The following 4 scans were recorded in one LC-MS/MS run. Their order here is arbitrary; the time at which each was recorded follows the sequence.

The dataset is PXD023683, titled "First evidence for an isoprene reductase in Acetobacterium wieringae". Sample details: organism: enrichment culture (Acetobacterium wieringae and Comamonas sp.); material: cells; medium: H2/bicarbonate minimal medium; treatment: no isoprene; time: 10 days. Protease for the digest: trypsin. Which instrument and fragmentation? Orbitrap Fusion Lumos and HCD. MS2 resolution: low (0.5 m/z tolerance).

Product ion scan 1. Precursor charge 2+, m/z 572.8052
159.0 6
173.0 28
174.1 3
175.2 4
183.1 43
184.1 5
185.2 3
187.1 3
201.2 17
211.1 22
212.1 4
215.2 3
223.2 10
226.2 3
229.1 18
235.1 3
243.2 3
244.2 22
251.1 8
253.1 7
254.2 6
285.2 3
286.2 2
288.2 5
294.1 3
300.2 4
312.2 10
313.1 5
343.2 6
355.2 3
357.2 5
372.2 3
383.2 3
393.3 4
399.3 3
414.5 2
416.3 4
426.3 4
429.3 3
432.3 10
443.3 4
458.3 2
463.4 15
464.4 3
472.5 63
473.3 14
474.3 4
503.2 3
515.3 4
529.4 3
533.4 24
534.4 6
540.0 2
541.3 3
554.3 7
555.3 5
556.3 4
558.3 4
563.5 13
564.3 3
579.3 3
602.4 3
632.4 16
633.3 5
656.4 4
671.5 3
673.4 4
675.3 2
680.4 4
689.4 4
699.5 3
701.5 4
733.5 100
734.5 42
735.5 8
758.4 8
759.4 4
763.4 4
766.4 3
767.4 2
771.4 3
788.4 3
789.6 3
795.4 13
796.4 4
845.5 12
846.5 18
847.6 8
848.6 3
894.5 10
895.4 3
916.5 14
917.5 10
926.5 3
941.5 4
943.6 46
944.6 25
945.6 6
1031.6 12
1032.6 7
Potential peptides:
1. LDASGNIMVPK | secure
Explained peaks: 244.2 is y2, 343.2 is y3, 474.3 is y4, 701.5 is y6, 758.4 is y7, 845.5 is y8, 916.5 is y9, 1031.6 is y10, 229.1 is b2, 300.2 is b3, 558.3 is b6, 226.2 is y2-H2O, 211.1 is b2-H2O, 426.3 is b5-H2O, 541.3 is b6-NH3, 201.2 is a2, 759.4 is y7 isotope, 917.5 is y9 isotope, 1032.6 is y10 isotope
tR = 30.4 min

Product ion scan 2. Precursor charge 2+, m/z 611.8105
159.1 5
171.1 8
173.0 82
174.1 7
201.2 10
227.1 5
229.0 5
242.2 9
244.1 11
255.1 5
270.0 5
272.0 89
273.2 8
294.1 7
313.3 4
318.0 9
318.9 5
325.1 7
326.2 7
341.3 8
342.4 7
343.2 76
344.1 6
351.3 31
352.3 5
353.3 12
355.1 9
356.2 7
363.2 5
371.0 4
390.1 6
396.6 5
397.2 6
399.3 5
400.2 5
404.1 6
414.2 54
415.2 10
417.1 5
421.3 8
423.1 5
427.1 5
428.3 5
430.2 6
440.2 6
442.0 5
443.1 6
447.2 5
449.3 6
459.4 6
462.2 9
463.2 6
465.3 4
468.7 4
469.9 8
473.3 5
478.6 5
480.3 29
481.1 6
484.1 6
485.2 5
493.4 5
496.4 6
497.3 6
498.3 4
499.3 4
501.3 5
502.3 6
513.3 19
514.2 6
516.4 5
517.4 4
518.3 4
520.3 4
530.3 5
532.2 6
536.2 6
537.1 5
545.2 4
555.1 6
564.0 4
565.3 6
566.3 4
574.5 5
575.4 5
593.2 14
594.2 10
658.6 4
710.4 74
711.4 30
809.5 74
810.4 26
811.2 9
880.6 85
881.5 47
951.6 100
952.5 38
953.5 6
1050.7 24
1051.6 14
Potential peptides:
1. (+43.01)-EVAAVVMEGFK | probable
Explained peaks: 351.3 is y3, 480.3 is y4, 710.4 is y6, 809.5 is y7, 880.6 is y8, 951.6 is y9, 1050.7 is y10, 173.0 is b1, 272.0 is b2, 343.2 is b3, 414.2 is b4, 513.3 is b5, 462.2 is y4-H2O, 593.2 is y5-H2O, 244.1 is a2, 352.3 is y3 isotope, 415.2 is b4 isotope, 481.1 is y4 isotope, 514.2 is b5 isotope, 711.4 is y6 isotope, 810.4 is y7 isotope, 881.5 is y8 isotope, 952.5 is y9 isotope, 1051.6 is y10 isotope
tR = 43.3 min

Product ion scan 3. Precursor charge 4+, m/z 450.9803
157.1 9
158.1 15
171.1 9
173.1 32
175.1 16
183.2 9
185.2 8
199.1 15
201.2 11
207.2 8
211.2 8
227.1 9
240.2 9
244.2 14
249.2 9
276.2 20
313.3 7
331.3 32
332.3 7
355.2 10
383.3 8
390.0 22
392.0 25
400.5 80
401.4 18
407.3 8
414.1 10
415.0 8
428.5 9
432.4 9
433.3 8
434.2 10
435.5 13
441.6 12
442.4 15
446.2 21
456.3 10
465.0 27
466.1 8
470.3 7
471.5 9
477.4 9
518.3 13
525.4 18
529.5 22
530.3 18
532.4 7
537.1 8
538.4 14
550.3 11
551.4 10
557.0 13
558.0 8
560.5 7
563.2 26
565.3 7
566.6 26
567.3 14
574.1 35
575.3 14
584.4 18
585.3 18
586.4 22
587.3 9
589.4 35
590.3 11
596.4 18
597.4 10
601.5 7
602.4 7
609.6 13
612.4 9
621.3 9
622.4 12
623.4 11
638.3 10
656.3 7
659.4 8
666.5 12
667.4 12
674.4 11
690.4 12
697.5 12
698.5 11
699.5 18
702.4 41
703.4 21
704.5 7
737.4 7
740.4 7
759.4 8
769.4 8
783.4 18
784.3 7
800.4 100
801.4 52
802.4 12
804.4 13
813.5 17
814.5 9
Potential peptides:
1. NTRPDAAFKPEQDGVR | secure
Explained peaks: 175.1 is y1, 331.3 is y3, 446.2 is y4, 703.4 is y6, 800.4 is y7, 465.0 is y8++, 538.4 is y9++, 574.1 is y10++, 609.6 is y11++, 584.4 is b5, 158.1 is y1-NH3, 313.3 is y3-H2O, 783.4 is y7-NH3, 199.1 is b2-NH3, 638.3 is b6-NH3, 704.5 is y6 isotope, 784.3 is y7-NH3 isotope, 801.4 is y7 isotope
tR = 25.0 min

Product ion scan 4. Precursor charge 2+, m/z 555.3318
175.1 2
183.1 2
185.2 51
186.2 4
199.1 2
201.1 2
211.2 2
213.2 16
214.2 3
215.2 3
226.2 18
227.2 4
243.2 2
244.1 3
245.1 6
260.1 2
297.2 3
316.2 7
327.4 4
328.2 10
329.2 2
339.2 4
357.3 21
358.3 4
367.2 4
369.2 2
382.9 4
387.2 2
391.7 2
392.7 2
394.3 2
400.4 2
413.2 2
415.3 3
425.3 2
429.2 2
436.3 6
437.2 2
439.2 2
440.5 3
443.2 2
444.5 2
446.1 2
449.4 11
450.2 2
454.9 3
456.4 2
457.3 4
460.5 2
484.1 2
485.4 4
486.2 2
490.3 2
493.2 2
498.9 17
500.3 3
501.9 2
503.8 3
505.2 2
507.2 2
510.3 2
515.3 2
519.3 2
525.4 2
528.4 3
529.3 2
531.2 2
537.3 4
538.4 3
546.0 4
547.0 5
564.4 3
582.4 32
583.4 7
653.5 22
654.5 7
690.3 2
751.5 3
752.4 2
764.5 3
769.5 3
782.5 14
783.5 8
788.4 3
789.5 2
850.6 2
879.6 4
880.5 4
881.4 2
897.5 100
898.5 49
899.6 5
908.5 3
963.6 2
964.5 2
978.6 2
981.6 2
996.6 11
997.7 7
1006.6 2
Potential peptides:
1. LVDEAPKPLK | secure
Explained peaks: 357.3 is y3, 485.4 is y4, 582.4 is y5, 653.5 is y6, 782.5 is y7, 897.5 is y8, 449.4 is y8++, 996.6 is y9, 498.9 is y9++, 213.2 is b2, 328.2 is b3, 457.3 is b4, 528.4 is b5, 963.6 is b9, 764.5 is y7-H2O, 879.6 is y8-H2O, 185.2 is a2, 429.2 is a4, 500.3 is a5, 358.3 is y3 isotope, 583.4 is y5 isotope, 654.5 is y6 isotope, 783.5 is y7 isotope, 898.5 is y8 isotope, 997.7 is y9 isotope
tR = 27.9 min